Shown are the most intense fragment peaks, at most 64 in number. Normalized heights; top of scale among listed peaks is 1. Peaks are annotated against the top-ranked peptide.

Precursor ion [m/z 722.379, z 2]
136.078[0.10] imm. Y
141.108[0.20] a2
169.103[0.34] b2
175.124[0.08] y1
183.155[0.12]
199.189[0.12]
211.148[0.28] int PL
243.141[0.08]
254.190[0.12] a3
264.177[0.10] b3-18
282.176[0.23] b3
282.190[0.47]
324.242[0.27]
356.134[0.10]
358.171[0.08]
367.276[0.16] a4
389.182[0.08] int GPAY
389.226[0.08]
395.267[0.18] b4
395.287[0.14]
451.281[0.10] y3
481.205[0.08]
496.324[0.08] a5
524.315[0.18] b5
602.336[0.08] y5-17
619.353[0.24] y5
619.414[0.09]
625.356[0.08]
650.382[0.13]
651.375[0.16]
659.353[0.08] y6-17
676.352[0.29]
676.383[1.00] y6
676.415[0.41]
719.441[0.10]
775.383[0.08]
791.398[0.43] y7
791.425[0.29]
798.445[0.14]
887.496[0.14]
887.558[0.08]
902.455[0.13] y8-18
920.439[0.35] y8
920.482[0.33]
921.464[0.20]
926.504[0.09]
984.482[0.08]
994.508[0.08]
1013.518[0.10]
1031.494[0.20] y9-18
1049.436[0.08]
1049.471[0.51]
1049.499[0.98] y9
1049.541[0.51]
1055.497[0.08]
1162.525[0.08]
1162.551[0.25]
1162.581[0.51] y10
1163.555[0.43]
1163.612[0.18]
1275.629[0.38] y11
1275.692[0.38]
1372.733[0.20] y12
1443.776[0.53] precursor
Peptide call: APLLEEDGPAYIR - 99%
Theoretical neutral mass: 1442.7405 Da
Bonds covered: 10 of 12

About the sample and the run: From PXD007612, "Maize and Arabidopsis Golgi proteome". Species listed for the study: Arabidopsis thaliana and Zea mays. Cleavage enzyme: trypsin. Mass spectrometer used: TripleTOF 5600.